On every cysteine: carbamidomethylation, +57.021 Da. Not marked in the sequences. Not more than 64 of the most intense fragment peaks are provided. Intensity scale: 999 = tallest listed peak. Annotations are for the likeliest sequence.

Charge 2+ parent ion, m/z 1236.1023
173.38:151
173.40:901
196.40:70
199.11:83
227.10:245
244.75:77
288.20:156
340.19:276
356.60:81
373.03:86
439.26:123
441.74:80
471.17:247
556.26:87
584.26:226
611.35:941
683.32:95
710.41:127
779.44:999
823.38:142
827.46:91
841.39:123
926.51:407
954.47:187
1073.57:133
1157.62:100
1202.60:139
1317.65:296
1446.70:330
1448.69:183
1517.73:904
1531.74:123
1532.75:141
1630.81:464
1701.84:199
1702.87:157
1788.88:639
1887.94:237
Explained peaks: 288.20 y2 +LR | 611.35 y5 +PPE | 779.44 y7 +PA | 926.51 y8 +F | 1073.57 y9 +F | 1202.60 y10 +E | 1317.65 y11 +D | 1446.70 y12 +E | 1517.73 y13 +A | 1630.81 y14 +I | 1701.84 y15 +A | 1788.88 y16 +S | 1887.94 y17 +V | 471.17 b4 | 584.26 b5 +I | 683.32 b6 +V | 841.39 b8 +SA | 954.47 b9 +I | 823.38 b8-18 | 556.26 a5 | 199.11 internal EP-28 | 227.10 internal EP | 340.19 internal PEI | 439.26 internal PEIV
Interpretation: DEPEIVSAIAEDEFFPAPPELR - high, 99%
Modified residues: none | Monoisotopic mass: 2470.1904 Da | Mass error: -0.1 ppm | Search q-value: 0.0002 | Source protein: 4-hydroxy-3-methylbut-2-enyl diphosphate reductase (ispH, A0A0D8FRX4) | Position in protein: 283-304 | Species: Ferrimicrobium acidiphilum | Neutral mass: 2470.190 Da | Order not shown by the fragments: D1-E4, P16-A17, P18-E20, L21-R22

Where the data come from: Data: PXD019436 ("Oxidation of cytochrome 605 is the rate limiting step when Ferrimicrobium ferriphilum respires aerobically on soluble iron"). The sample analysed here came from Ferrimicrobium acidiphilum DSM 19497. The sample: run type: fraction series; strain: DSM 19497; material: cells; fraction: basic reverse phase fraction 07. Peptides were produced with trypsin as the protease. The mass spectrometer used was Orbitrap Fusion, with HCD as the fragmentation method.